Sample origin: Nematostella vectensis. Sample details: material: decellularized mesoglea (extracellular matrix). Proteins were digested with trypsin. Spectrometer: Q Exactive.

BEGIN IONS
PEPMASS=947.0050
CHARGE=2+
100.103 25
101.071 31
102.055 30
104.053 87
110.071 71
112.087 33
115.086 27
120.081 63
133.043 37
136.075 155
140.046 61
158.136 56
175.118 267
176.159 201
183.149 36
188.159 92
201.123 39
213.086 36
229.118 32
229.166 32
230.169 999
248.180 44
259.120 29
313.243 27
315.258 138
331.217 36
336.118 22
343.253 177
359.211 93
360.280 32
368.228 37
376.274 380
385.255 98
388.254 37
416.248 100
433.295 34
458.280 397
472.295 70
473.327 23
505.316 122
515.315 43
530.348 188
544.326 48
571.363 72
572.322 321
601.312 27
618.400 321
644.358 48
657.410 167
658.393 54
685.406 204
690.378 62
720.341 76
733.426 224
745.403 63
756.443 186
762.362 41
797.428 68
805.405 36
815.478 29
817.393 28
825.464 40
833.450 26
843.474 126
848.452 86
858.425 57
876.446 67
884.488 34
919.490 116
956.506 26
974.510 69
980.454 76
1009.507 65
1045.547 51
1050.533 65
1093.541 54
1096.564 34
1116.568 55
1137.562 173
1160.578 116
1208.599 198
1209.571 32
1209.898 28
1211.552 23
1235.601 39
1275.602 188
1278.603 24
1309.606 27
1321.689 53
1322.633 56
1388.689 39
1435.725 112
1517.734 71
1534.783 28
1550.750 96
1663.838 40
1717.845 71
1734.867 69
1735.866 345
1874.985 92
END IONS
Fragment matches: 376.274 -> y1 +K[TMT6plex], 505.316 -> y2 +E, 618.400 -> y3 +L, 733.426 -> y4 +D, 848.452 -> y5 +D, 919.490 -> y6 +A, 1050.533 -> y7 +M, 1137.562 -> y8 +S, 1208.599 -> y9 +A, 1321.689 -> y10 +I, 1435.725 -> y11 +N, 1550.750 -> y12 +D, 343.253 -> b1 +[TMT6plex]-I, 458.280 -> b2 +D, 572.322 -> b3 +N, 685.406 -> b4 +I, 756.443 -> b5 +A, 843.474 -> b6 +S, 974.510 -> b7 +M, 1045.547 -> b8 +A, 1160.578 -> b9 +D, 1275.602 -> b10 +D, 1388.689 -> b11 +L, 1517.734 -> b12 +E, 825.464 -> b6-H2O, 956.506 -> b7-H2O, 315.258 -> a1, 544.326 -> a3, 657.410 -> a4, 815.478 -> a6, 201.123 -> DL-CO internal, 229.118 -> DL internal, 102.055 -> E immonium, 104.053 -> M immonium, 230.169 -> tag ion
Candidate: [TMT6plex]-IDNIASMADDLEK[TMT6plex]
Probability: 99%
Lower-ranked matches: none
Formula: C75[13C]8H139N17[15N]2O28S
Monoisotopic mass: 1891.9967 Da
Protein: Spectrin beta chain (NEMVEDRAFT_v1g17054, A7SIP4)
Location: 116-128
Organism: Nematostella vectensis
Observed mass: 1891.995 Da